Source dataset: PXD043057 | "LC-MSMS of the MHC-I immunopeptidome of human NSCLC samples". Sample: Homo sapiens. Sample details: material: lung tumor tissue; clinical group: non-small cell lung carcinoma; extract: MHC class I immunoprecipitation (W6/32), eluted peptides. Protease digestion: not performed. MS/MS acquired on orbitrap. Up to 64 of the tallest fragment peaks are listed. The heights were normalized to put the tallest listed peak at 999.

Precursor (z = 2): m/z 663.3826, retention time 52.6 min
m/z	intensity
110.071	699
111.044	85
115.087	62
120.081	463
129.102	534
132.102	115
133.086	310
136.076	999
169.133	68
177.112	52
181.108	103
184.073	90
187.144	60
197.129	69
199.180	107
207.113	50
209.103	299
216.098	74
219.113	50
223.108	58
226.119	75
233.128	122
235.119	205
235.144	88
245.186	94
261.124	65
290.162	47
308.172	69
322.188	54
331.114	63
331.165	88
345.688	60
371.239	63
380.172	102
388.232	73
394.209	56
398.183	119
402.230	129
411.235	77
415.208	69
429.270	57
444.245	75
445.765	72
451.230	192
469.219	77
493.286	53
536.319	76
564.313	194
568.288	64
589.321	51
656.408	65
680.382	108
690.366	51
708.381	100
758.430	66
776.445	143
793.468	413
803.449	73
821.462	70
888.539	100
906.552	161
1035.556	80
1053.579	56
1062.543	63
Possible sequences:
1. YPHAVGKNTLLI: fair, 75%
Neutral mass: 1324.751 Da
Ions assigned: y1 +I 132.10, y2 +L 245.19, b2 +YP 261.12, b3 +H 398.18, b4 +A 469.22, b5 +V 568.29, b3-H2O 380.17, b11-NH3++ 589.32, a2 233.13, int HAV 308.17, Imm-H 110.07, Imm-Y 136.08